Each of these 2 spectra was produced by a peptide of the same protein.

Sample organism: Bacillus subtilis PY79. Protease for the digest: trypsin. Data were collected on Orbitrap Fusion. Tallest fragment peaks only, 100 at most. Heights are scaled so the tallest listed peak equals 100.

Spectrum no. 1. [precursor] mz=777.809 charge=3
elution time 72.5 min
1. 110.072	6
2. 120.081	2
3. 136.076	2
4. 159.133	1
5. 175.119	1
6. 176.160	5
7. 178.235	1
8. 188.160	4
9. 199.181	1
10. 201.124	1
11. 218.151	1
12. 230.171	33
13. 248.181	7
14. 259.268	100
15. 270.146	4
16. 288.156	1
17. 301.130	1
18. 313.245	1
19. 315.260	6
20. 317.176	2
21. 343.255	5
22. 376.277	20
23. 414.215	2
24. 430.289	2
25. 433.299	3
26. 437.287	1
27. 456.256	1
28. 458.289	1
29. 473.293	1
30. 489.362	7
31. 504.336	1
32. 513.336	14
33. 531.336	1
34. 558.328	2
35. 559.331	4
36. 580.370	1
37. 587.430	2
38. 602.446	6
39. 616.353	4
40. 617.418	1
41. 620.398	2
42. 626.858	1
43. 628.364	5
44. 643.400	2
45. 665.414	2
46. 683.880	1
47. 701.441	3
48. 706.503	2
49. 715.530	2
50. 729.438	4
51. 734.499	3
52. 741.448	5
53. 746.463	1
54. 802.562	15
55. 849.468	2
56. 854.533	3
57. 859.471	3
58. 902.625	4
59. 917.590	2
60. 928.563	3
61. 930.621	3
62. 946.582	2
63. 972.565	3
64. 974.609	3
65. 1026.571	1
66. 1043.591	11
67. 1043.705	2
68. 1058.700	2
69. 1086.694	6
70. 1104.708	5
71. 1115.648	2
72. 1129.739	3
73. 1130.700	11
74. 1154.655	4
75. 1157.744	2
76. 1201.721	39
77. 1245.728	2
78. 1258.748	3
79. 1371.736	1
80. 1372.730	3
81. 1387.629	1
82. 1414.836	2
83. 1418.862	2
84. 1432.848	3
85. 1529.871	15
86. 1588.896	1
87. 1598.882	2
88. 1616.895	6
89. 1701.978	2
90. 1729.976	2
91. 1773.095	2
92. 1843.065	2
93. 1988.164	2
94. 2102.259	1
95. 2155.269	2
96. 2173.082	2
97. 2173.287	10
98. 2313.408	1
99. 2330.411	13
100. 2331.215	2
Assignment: [+229.1629]-LSEGIK[+229.1629]N[+0.9840]GVGN[+0.9840]SILIK[+229.1629]
Probability: 0.99
Not ruled out: none in contention
Annotation:
230.171  cleaved tag
315.260  a1
343.255  b1
376.277  y1
430.289  b2
489.362  y2
531.336  a3
559.331  b3
602.446  y3
616.353  b4
643.400  int. GIK[+229.1629]N[+0.9840]
701.441  a5
715.530  y4
729.438  b5
802.562  y5
917.590  y6
974.609  y7
1058.700  a6
1086.694  b6
1130.700  y9
1201.721  b7
1245.728  y10
1258.748  b8
1414.836  b10
1529.871  b11
1588.896  a12
1598.882  b12-H2O
1616.895  b12
1701.978  a13
1729.976  b13
1773.095  y13
1843.065  b14

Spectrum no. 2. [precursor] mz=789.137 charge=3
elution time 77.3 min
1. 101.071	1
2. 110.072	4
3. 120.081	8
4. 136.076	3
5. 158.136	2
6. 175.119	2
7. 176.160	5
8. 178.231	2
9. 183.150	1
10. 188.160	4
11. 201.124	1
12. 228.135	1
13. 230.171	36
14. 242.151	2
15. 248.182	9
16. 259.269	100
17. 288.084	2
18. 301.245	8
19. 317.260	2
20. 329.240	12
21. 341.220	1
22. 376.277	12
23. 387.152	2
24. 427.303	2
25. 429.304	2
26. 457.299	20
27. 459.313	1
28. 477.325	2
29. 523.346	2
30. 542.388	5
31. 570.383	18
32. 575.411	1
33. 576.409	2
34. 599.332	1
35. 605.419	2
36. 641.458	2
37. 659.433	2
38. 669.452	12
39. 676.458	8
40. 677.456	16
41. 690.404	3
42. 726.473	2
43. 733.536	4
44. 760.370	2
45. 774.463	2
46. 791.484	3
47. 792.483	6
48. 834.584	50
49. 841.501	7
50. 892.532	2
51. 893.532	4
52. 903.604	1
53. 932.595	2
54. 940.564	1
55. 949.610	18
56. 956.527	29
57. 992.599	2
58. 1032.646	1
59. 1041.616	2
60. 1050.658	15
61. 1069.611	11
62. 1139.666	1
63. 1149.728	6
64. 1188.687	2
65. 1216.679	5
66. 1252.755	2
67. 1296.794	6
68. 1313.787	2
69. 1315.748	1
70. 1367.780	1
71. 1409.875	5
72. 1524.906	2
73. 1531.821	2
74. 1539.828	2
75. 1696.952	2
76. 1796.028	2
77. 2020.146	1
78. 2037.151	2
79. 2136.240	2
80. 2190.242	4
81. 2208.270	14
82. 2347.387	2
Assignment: [+229.1629]-VQLVGDDLFVTN[+0.9840]TK[+229.1629]K[+229.1629]
Probability: 0.99
Not ruled out: none in contention
Annotation:
101.071  immonium Q
120.081  immonium F
201.124  int. VT
230.171  cleaved tag
242.151  int. QL
288.084  int. GDD
301.245  a1
329.240  b1
341.220  int. QLV
376.277  y1
387.152  int. VGDD
429.304  a2
457.299  b2
459.313  int. TK[+229.1629]
542.388  a3
570.383  b3
641.458  a4
669.452  b4
726.473  b5
733.536  y2
834.584  y3
841.501  b6
949.610  y4
956.527  b7
1032.646  y5-H2O
1041.616  a8
1050.658  y5
1069.611  b8
1149.728  y6
1188.687  a9
1216.679  b9
1296.794  y7
1315.748  b10
1409.875  y8
1524.906  y9
1531.821  b12
1696.952  y11
1796.028  y12
2020.146  y14-NH3
2037.151  y14

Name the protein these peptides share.
Enolase (eno, P37869).

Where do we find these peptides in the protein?
VQLVGDDLFVTNTKK (309-323), LSEGIKNGVGNSILIK (324-339).

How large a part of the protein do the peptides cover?
Sequence coverage: 31/430 residues, 7%.